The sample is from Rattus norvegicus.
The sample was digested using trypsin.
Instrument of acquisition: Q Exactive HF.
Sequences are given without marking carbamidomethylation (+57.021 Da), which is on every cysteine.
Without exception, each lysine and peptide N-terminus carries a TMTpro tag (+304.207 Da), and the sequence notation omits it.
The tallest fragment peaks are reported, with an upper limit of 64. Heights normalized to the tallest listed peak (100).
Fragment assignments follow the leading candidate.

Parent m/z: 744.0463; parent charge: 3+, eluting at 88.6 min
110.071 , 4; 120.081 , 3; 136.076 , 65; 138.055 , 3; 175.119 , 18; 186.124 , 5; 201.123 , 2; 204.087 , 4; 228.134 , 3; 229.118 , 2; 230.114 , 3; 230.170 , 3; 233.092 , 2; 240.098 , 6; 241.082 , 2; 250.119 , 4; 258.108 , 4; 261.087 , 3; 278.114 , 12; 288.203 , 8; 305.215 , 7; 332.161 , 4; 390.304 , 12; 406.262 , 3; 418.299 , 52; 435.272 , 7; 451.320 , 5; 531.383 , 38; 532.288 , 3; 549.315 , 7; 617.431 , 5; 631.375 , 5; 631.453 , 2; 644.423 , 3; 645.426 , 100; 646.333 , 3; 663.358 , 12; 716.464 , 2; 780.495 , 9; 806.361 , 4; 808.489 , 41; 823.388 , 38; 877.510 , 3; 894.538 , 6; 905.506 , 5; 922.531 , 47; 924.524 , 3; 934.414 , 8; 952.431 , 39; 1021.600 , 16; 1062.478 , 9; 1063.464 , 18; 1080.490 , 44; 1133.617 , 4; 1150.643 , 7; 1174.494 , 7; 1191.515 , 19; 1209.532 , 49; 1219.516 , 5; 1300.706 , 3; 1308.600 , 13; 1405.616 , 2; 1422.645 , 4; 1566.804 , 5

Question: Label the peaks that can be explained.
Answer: y1 (175.119), y2 (288.203), y3 (435.272), y4 (549.315), y5 (663.358), y6 (823.388), y7 (952.431), y8 (1080.490), y9 (1209.532), y10 (1308.600), y11 (1422.645), b1 (418.299), b2 (531.383), b3 (645.426), b4 (808.489), b5 (922.531), b6 (1021.600), b7 (1150.643), y4-17 (532.288), y5-17 (646.333), y6-17 (806.361), y7-18 (934.414), y8-18 (1062.478), y8-17 (1063.464), y9-18 (1191.515), y11-17 (1405.616), b5-17 (905.506), b7-17 (1133.617), a1 (390.304), a3 (617.431), a4 (780.495), a5 (894.538), int(VE-28) (201.123), int(IN) (228.134), int(VE) (229.118), int(EQ-28) (230.114), int(EQ-18) (240.098), int(NY-28) (250.119), int(EQ) (258.108), int(NY) (278.114), immonium F (120.081), immonium Y (136.076), whole tag (305.215)

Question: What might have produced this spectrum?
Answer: IINYNVEQECNNFLR
Probability: 0.99

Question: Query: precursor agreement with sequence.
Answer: Calculation gives m/z 744.0464, hence an error of -0.1 ppm.

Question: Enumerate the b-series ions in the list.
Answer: b1, b2, b3, b4, b5, b6 and b7.

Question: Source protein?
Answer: WASH complex subunit 5 (Washc5, A0A8I6AFP0), residues 777 to 791; number of other genes with the same peptide: 1.